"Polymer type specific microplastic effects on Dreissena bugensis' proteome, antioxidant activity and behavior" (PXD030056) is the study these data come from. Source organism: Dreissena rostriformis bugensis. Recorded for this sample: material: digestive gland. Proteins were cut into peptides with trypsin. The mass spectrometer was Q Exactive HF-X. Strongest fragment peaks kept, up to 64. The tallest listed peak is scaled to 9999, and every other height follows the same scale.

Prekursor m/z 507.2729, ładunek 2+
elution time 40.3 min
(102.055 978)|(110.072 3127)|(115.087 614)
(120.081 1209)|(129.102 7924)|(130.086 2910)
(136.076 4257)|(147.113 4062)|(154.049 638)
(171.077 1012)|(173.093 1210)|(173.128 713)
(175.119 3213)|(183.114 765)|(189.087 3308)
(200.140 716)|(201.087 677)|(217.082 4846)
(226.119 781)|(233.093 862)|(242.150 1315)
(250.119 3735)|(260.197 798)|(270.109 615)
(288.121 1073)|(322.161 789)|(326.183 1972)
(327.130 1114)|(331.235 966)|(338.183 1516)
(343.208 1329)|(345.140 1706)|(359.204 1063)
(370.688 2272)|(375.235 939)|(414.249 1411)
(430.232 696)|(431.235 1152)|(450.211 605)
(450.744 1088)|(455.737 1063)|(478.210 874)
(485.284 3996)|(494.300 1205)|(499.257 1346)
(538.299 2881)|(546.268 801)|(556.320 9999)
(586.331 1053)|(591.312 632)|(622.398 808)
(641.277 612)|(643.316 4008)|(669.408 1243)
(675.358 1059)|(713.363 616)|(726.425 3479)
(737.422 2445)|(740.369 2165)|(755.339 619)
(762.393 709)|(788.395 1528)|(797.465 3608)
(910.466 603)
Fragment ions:
175.119 y1 +R
343.208 y3 +PA
414.249 y4 +A
485.284 y5 +A
556.320 y6 +A
669.408 y7 +I
726.425 y8 +G
797.465 y9 +A
217.082 b2 +SE
288.121 b3 +A
345.140 b4 +G
326.183 y3-NH3
270.109 b3-H2O
327.130 b4-H2O
189.087 a2
242.150 internal AGI
102.055 imm(E)
Putative peptide: SEAGIAAAPAR
Estimated confidence: 99%
Mods: none | Calculated mass: 1012.5302 Da | Precursor mass error: +1.1 ppm | Intensity explained: 39% | From protein: AP complex mu/sigma subunit domain-containing protein (DPMN_027210, A0A9D4RDE9) | Residues: 150-160